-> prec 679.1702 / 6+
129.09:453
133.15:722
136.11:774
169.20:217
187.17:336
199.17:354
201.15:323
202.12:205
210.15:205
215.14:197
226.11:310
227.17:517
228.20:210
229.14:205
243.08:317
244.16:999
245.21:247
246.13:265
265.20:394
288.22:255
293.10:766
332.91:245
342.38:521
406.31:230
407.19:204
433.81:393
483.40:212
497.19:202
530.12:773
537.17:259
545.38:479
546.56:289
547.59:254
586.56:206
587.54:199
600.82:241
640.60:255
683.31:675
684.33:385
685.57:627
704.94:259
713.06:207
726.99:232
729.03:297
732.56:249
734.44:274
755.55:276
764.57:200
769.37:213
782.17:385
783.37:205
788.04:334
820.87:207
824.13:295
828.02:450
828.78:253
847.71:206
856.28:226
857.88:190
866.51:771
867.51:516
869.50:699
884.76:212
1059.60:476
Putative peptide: DQYELLC[Carbamidomethyl]LDNTRKPVDEYKDC[Carbamidomethyl]HLAQVPSHTVVAR, highly likely, 90%
Mods: carbamidomethylation on C7 and carbamidomethylation on C21 | Formula: C175H277N51O57S2 | Theoretical neutral mass: 4068.9786 Da | Precursor mass error: -0.3 ppm | Explained intensity: 25% | Bond coverage: 7 of 33 | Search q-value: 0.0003 | Protein's organism: Homo sapiens | Neutral mass: 4068.978 Da | Stretches of unproven order: D1-Q2, Y3-D20, C21-Q25, S28-H29, T30-V32, A33-R34
Fragment matches: 246.13 [y2], 545.38 [y5], 769.37 [y7], 866.51 [y8], 433.81 [y8++], 483.40 [y9++], 788.04 [y14++], 244.16 [b2], 226.11 [b2-H2O], 734.44 [a6], 136.11 [Imm-Y], 867.51 [y8 13C]

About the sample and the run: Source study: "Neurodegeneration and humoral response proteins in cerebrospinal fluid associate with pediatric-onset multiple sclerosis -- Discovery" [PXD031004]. Organism(s): Homo sapiens. The sample: material: cerebrospinal fluid; time: first demyelinating attack. The proteins were cleaved with trypsin. For these measurements the instrument was Orbitrap Fusion. Fragment tolerance: 0.5 m/z.